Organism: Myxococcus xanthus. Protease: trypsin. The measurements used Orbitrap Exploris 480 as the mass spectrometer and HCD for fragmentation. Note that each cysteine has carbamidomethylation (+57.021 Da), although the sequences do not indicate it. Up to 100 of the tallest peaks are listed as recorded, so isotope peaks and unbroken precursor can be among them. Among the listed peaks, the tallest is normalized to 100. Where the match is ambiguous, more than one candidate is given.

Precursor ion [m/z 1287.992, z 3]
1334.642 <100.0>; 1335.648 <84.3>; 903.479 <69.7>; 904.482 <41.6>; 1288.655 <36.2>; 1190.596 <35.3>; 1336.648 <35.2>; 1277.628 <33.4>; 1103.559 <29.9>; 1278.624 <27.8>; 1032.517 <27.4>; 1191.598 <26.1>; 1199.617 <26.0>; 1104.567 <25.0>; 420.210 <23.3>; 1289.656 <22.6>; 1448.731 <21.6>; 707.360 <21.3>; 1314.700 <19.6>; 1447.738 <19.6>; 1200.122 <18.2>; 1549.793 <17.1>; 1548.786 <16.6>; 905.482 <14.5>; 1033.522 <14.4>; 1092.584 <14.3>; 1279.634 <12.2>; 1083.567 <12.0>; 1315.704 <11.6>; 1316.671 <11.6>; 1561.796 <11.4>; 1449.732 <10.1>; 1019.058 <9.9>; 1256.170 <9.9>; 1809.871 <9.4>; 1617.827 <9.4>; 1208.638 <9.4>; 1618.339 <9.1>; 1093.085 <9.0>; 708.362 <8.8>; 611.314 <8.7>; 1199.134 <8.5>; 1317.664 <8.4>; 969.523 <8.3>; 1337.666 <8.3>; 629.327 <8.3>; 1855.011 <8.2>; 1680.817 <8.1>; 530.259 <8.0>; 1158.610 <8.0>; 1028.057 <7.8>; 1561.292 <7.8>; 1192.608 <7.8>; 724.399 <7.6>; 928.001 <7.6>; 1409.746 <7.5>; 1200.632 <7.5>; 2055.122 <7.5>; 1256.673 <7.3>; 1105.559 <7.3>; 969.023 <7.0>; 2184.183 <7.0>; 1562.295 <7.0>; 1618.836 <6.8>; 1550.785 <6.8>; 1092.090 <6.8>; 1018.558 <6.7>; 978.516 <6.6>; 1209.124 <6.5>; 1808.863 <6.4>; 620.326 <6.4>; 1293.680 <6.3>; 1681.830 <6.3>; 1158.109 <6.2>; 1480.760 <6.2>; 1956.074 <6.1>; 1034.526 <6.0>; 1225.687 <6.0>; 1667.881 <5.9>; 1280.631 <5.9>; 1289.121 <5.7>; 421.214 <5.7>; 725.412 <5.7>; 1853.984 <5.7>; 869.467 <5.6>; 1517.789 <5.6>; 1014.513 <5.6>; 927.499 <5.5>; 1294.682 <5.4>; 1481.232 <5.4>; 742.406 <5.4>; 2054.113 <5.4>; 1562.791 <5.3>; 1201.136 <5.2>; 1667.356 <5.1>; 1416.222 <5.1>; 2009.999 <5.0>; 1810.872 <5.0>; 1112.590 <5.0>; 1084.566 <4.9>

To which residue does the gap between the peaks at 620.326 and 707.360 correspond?
They sit 87.034 apart, and that matches serine (S) (residue mass 87.032).

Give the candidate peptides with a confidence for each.
GTVSGQVLSTDLRPLTEVTVEMTIGSSAEPVSTVSDAK (prob. 99%)

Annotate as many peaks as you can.
420.210 y4+ | 620.326 y6+ | 707.360 y7+ | 903.479 y9+ | 1032.517 y10+ | 1103.559 y11+ | 1190.596 y12+ | 1277.628 y13+ | 1334.642 y14+ | 1447.738 y15+ | 1548.786 y16+ | 1808.863 y18+ | 530.259 b6+ | 629.327 b7+ | 742.406 b8+ | 1314.700 b13+ | 1853.984 b18+ | 927.499 b18++ | 2054.113 b20+ | 1092.090 b21++ | 1014.513 y10-H2O+ | 611.314 b7-H2O+ | 724.399 b8-H2O+ | 869.467 b17-NH3++ | 969.023 b19-H2O++ | 1018.558 b20-H2O++ | 1019.058 b20-NH3++ | 1083.567 b21-NH3++ | 1199.134 b23-H2O++ | 1199.617 b23-NH3++ | 1256.170 b24-NH3++ | 421.214 y4+ M+1 | 708.362 y7+ M+1 | 904.482 y9+ M+1 | 905.482 y9+ M+2 | 928.001 b18++ M+1 | 969.523 b19-H2O++ M+1 | 1033.522 y10+ M+1 | 1034.526 y10+ M+2 | 1092.584 b21++ M+1 | 1093.085 b21++ M+2 | 1104.567 y11+ M+1 | 1191.598 y12+ M+1 | 1192.608 y12+ M+2 | 1200.122 b23-NH3++ M+1 | 1200.632 b23-NH3++ M+2 | 1201.136 b23-NH3++ M+3 | 1256.673 b24-NH3++ M+1 | 1278.624 y13+ M+1 | 1279.634 y13+ M+2 | 1280.631 y13+ M+3 | 1315.704 b13+ M+1 | 1335.648 y14+ M+1 | 1336.648 y14+ M+2 | 1448.731 y15+ M+1 | 1449.732 y15+ M+2 | 1549.793 y16+ M+1 | 1550.785 y16+ M+2 | 1809.871 y18+ M+1 | 1810.872 y18+ M+2 | 2055.122 b20+ M+1

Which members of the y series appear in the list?
y4, y6, y7, y9, y10, y11, y12, y13, y14, y15, y16 and y18.

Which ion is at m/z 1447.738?
The peak at m/z 1447.738 is the ion y15+, which here means the last 15 residues (IGSSAEPVSTVSDAK), charge 1+.

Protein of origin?
Carboxypeptidase regulatory-like domain-containing protein (HNV28_22700, A0A7Y4IKZ4), residues 50 to 87.